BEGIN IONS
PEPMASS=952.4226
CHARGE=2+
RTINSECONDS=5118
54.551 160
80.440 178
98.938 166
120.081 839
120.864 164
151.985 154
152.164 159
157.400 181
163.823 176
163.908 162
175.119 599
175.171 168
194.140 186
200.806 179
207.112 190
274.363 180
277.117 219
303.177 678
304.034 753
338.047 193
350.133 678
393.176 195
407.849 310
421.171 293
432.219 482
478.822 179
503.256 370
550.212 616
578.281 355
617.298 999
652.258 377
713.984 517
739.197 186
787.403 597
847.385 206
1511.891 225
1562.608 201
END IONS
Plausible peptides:
* FSDAEFEQYGINAEQR [high]
Modifications: none
Chemical formula: C83H118N22O30
Calculated monoisotopic mass: 1902.8384 Da
Error: -4.1 ppm
Source protein: Rds1 protein (CNAG_06267, J9W2Y1)
Organism: Cryptococcus neoformans
Residues whose order the peaks leave open: F1-D3, F6-Y9, G10-I11
Ions assigned: imm. F (120.081), y1+ (175.119), a2+ (207.112), internal EF (277.117), y2+ (303.177), b3+ (350.133), a4+ (393.176), b4+ (421.171), y3+ (432.219), y4+ (503.256), b5+ (550.212), y5+ (617.298), y7+ (787.403)

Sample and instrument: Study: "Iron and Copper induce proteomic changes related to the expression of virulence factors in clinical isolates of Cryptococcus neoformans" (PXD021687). Source species: Cryptococcus neoformans VNI. Conditions of this sample: strain: clinical isolate 2807 (VNI); material: cytoplasmic protein extract of yeast cells; medium: minimal medium. Protease for the digest: trypsin. Run on Q Exactive HF.